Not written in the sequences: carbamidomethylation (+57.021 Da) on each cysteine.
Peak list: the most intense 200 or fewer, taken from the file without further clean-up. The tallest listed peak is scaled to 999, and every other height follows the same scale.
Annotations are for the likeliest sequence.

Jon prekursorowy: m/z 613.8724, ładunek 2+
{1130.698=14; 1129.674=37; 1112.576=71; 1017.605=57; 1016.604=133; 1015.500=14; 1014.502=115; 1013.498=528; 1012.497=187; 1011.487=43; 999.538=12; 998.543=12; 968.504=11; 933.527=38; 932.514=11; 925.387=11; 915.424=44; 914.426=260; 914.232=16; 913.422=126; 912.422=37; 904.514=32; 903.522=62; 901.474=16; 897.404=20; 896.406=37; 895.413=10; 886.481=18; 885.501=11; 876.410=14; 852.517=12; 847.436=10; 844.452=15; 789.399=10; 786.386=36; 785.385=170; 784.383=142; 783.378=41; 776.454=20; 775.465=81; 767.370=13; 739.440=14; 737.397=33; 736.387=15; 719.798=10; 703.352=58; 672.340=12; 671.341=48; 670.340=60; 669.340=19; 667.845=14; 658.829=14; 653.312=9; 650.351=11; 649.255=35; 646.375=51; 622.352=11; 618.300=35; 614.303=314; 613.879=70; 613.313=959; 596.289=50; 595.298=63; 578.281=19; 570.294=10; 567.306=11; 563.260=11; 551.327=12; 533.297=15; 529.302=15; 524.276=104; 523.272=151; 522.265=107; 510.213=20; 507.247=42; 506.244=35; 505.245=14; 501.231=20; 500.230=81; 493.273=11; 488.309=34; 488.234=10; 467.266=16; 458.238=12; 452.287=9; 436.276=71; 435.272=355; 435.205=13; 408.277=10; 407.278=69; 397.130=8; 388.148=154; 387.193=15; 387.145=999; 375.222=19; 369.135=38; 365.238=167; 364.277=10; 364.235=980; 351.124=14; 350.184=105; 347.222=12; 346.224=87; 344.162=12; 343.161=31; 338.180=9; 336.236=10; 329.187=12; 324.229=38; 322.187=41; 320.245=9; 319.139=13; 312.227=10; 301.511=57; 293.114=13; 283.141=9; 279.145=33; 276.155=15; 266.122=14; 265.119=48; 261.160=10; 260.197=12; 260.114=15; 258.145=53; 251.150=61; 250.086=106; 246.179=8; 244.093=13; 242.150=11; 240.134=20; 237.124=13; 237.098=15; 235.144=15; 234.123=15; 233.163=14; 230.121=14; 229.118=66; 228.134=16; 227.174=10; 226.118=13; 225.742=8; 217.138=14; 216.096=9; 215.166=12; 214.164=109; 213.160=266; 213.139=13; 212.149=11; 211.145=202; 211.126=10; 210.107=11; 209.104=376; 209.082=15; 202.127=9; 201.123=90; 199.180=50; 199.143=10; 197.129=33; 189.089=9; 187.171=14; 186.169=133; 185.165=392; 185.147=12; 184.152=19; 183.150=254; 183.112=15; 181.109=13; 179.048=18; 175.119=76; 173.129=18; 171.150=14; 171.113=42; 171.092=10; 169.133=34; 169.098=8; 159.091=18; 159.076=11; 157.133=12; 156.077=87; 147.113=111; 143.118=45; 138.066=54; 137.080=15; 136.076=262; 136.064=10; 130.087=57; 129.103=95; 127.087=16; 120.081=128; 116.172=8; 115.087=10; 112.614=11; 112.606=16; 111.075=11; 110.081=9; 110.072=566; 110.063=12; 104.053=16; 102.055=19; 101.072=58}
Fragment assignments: 147.11 y1; 276.16 y2; 375.22 y3; 488.31 y4; 775.47 y7; 903.52 y8; 1016.60 y9; 1129.67 y10; 211.15 b2; 324.23 b3; 452.29 b4; 739.44 b7; 852.52 b8; 129.10 y1-H2O; 130.09 y1-NH3; 258.15 y2-H2O; 885.50 y8-H2O; 886.48 y8-NH3; 622.35 b6-H2O; 183.15 a2; 101.07 imm Q; 102.06 imm E; 184.15 a2 iso1; 212.15 b2 iso1; 1017.61 y9 iso1
Potential peptides: {"PLLQSTVIVEK": 0.90}
Chemical formula: C56H99N13O17; Monoisotopic mass: 1225.7282 Da; Precursor error: +1.7 ppm; Matched intensity: 11%; Backbone bonds with an ion: 8 of 10; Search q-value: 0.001; Protein: Exocyst complex component Sec8 (EXOC4, A0A8V0XRT2); Organism: Gallus gallus; Stretches of unproven order: S5-V7

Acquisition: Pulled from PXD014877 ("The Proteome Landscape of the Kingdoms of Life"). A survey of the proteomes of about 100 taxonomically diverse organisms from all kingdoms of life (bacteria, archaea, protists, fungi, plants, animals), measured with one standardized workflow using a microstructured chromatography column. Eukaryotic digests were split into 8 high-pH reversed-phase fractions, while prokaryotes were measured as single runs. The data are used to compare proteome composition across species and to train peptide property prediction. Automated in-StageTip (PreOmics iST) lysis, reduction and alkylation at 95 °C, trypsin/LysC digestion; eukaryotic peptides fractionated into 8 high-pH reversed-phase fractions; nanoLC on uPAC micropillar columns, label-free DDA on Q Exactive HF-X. Experimental condition: organism: Gallus gallus; fraction: high-pH fraction 7. The digestion used trypsin. Note that fragmentation was by HCD.